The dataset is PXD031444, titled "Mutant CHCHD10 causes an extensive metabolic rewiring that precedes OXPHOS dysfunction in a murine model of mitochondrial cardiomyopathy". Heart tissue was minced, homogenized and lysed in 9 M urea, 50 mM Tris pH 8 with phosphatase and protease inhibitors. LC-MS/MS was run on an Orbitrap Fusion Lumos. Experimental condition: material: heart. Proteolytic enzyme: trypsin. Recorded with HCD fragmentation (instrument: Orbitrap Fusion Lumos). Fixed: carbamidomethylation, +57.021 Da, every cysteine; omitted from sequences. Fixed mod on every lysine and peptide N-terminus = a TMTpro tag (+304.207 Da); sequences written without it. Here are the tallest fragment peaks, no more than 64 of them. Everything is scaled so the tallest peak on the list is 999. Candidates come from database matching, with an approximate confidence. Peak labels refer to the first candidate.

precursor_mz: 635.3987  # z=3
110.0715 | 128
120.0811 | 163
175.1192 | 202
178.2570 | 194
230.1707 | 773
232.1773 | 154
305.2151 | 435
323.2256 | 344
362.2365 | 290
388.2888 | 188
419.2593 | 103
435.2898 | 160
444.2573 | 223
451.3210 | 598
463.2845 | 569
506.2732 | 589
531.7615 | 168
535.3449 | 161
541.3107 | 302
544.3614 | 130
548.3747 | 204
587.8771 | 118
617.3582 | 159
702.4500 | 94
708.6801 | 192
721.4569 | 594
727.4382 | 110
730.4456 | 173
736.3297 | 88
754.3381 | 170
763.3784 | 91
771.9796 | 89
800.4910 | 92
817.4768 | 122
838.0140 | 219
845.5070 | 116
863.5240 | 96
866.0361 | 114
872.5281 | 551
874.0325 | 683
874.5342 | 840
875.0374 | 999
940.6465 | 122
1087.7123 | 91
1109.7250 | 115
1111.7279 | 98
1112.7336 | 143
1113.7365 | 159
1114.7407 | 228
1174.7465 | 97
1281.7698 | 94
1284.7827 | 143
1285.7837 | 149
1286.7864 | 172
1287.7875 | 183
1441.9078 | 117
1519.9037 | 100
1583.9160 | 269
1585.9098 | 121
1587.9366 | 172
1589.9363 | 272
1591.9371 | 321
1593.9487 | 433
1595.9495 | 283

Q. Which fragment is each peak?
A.
  451.3210 y1
  721.4569 y8²⁺
  463.2845 b2
  305.2151 intact tag
  362.2365 b1
  730.4456 b5
  120.0811 Imm-F
  435.2898 a2
  617.3582 b4
  544.3614 y4²⁺
  817.4768 b6
  940.6465 y3
  587.8771 y5²⁺
  1441.9078 y8
  727.4382 b9²⁺
  1174.7465 y5
  702.4500 a5
  1087.7123 y4
  771.9796 y9²⁺

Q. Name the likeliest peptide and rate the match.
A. GTPGLSFGKK (confident)

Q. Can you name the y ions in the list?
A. y1, y3, y4, y5, y8 and y9.